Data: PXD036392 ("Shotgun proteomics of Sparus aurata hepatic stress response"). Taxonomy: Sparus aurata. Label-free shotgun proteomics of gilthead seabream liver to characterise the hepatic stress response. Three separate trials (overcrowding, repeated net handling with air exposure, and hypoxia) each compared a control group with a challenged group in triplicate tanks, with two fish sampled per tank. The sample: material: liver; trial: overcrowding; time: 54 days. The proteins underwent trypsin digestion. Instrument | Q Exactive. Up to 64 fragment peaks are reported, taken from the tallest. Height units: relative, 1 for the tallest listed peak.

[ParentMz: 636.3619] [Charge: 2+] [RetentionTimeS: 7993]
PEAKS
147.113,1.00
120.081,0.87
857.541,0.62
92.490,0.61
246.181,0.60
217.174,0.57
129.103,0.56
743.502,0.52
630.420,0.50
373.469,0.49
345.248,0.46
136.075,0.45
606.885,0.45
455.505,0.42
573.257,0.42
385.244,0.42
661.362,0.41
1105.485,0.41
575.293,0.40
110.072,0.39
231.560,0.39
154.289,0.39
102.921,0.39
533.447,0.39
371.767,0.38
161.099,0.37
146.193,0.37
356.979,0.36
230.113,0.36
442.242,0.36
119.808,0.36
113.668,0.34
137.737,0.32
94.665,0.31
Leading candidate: GDIENLLTAVVK (near certain, 99%)
Mods: none | Mass error: -3.2 ppm | Intensity explained: 30% | Backbone bonds with an ion: 6 of 11 | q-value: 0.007 | Neutral mass: 1270.709 Da
Fragment annotation:
y1 147.113
y2 246.181
y3 345.248
y6 630.420
y7 743.502
y8 857.541
y1-H2O 129.103
int(LTAV) 385.244